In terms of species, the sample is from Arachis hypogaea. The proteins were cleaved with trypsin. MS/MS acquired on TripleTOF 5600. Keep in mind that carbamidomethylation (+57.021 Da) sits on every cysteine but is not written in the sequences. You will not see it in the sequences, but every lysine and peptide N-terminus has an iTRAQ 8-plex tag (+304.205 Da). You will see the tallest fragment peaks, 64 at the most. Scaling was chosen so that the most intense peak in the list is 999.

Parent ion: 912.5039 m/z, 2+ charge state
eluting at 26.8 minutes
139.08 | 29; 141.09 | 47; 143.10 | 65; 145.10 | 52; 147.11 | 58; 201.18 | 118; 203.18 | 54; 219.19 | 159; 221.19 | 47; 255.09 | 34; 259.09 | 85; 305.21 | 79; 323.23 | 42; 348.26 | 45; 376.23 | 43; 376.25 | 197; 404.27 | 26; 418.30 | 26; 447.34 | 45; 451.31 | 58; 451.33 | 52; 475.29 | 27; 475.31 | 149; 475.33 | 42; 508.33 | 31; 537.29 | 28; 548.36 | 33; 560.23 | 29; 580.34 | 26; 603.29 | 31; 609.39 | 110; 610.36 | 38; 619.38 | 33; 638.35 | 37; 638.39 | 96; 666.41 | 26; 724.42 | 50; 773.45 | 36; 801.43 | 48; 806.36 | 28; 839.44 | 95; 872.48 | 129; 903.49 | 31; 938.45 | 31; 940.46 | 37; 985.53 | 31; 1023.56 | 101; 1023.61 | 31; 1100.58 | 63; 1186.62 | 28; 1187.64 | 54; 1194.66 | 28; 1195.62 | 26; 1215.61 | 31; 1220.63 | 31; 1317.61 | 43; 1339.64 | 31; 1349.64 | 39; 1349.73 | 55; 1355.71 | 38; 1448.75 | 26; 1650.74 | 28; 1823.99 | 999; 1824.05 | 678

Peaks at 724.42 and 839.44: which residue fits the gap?
Subtraction gives 115.02, which matches the residue mass of aspartate (D) (115.03).

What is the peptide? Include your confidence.
AVYYALDDTGK (0.99)

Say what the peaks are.
1823.99 [prec]; 376.25 [b1]; 475.31 [b2]; 872.48 [b5]; 609.39 [y3]; 1023.56 [y7]; 638.39 [b3]; 839.44 [y5]; 1100.58 [b7]; 451.31 [y1]; 724.42 [y4]; 801.43 [b4]; 348.26 [a1]; 508.33 [y2]; 903.49 [prec-H2O²⁺]; 1215.61 [b8]; 1186.62 [y8]; 1448.75 [y10]

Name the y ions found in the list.
y1, y2, y3, y4, y5, y7, y8 and y10.

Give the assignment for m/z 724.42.
m/z 724.42, ion y4, the last 4 residues (DTGK), charge 1+.

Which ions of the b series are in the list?
b1, b2, b3, b4, b5, b7 and b8.

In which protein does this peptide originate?
Ketol-acid reductoisomerase, chloroplastic (Ahy_B02g057799, A0A445ADB6), residues 368 to 378.